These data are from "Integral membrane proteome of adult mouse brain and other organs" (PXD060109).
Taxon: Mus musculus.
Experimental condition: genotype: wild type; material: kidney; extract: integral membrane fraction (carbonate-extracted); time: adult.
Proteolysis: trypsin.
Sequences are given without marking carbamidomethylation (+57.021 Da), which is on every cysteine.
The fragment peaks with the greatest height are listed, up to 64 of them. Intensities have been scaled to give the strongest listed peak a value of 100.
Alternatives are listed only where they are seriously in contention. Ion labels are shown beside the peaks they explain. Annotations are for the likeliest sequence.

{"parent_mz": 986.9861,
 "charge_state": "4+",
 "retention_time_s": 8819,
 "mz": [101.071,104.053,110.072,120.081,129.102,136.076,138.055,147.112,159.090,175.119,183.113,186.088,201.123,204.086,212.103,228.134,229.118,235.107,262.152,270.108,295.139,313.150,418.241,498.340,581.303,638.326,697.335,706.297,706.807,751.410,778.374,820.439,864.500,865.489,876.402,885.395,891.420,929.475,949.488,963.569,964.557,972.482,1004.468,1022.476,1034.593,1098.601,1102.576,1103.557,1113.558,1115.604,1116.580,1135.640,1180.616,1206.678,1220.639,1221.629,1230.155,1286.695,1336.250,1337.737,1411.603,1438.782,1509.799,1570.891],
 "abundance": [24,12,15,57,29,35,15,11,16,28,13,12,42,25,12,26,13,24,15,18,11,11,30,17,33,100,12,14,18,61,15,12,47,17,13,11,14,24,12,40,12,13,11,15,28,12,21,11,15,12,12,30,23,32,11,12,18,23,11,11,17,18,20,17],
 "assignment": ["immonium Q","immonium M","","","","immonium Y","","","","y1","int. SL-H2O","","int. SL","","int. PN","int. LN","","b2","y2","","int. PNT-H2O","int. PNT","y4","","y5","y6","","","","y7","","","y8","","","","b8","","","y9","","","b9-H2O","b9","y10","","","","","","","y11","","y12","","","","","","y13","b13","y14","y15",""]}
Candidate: YAVDSLNQMSGNMLNLSDAPNTVATMATAVLIGYGVSR
Conf.: fairly high, 90%
Modified residues: none | Mass error: +0.9 ppm | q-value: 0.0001 | Source protein: Iron-sulfur clusters transporter ABCB7, mitochondrial (Abcb7, Q61102) | Position in protein: 163-200 | Organism: Mus musculus | Neutral mass: 3943.915 Da | Order taken from the database: Y1-A2, V3-Q8, S10-M13, L14-V23, G35-V36